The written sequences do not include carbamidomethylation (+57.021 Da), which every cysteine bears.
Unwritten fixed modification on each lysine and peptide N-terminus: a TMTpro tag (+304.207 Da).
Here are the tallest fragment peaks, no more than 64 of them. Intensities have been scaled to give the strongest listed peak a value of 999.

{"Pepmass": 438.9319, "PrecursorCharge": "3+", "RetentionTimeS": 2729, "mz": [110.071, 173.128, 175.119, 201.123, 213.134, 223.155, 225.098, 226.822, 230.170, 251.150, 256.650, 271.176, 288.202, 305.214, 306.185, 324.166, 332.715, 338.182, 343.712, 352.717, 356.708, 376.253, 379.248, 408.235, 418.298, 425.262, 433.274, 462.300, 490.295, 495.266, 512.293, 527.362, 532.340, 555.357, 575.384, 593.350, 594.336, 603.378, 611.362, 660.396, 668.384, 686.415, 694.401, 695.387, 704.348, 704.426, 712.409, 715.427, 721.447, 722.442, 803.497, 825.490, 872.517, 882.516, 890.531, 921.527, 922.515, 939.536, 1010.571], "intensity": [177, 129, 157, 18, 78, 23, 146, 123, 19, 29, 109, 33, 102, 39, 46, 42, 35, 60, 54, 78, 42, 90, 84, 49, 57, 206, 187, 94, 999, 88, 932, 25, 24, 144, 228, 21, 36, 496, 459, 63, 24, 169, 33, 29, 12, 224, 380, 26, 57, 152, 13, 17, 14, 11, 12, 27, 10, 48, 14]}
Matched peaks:
175.119 y1
288.202 y2
425.262 y3
213.134 y3^2
512.293 y4
256.650 y4^2
611.362 y5
306.185 y5^2
712.409 y6
356.708 y6^2
825.490 y7
882.516 y8
939.536 y9
376.253 b1
433.274 b2
490.295 b3
603.378 b4
704.426 b5
803.497 b6
890.531 b7
271.176 y2-NH3
408.235 y3-NH3
495.266 y4-NH3
593.350 y5-H2O
594.336 y5-NH3
694.401 y6-H2O
695.387 y6-NH3
921.527 y9-H2O
922.515 y9-NH3
686.415 b5-H2O
872.517 b7-H2O
462.300 a3
575.384 a4
173.128 internal-TV-CO
201.123 internal-TV
223.155 internal-HL-CO
225.098 internal-SH
251.150 internal-HL
324.166 internal-VSH
338.182 internal-SHL
110.071 imm(H)
305.214 intact tag
Putative peptide: AGGLTVSHLR
Reliability: 99%
PTMs: only the fixed ones | Chemical formula: C51[13C]7H100N16[15N]2O16 | Calculated monoisotopic mass: 1313.7740 Da | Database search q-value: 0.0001 | Residues the ladder does not order: none

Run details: enzyme=trypsin. The measurements were made on Orbitrap Fusion Lumos.